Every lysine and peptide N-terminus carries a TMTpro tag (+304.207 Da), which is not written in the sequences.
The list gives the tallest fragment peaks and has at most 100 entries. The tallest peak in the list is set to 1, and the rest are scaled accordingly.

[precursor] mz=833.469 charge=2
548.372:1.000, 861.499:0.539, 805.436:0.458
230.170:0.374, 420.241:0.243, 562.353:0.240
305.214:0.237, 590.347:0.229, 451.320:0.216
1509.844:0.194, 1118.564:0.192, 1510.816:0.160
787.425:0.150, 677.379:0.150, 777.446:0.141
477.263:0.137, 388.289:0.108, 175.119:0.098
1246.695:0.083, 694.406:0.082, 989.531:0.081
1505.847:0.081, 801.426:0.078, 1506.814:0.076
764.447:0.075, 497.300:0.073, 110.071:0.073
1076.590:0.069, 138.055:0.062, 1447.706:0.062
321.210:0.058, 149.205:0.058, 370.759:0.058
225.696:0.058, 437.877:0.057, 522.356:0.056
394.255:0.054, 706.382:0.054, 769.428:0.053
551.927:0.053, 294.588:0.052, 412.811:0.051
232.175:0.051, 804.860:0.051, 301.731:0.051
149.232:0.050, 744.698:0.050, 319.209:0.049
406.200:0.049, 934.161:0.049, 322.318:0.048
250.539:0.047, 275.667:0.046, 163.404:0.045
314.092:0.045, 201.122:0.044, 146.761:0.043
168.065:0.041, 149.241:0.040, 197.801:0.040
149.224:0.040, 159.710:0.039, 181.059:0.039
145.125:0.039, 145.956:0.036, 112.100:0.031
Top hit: DGLSQPSEPK
P(correct): 0.99
PTMs: only the fixed ones; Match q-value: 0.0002; Source protein: Nucleolar RNA helicase 2 (Ddx21, Q9JIK5); Taxon: Mus musculus; Precursor neutral mass: 1664.923 Da
Annotated peaks: internal LS at 201.12, intact tag at 305.21, b1+ at 420.24, y1+ at 451.32, b2+ at 477.26, y2+ at 548.37, a3+ at 562.35, b3+ at 590.35, b4+ at 677.38, y4+ at 764.45, a5+ at 777.45, b5-H2O+ at 787.43, b5+ at 805.44, y5+ at 861.50, b7+ at 989.53, y7+ at 1076.59, b8+ at 1118.56, y9+ at 1246.70

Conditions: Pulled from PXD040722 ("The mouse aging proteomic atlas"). The sample was sourced from Mus musculus. The sample: strain: C57BL/6J; genotype: wild type; mixed in run: ages 6, 15, 24 and 30 months. Protease: trypsin. The mass spectrometer used for acquisition was Orbitrap Fusion Lumos.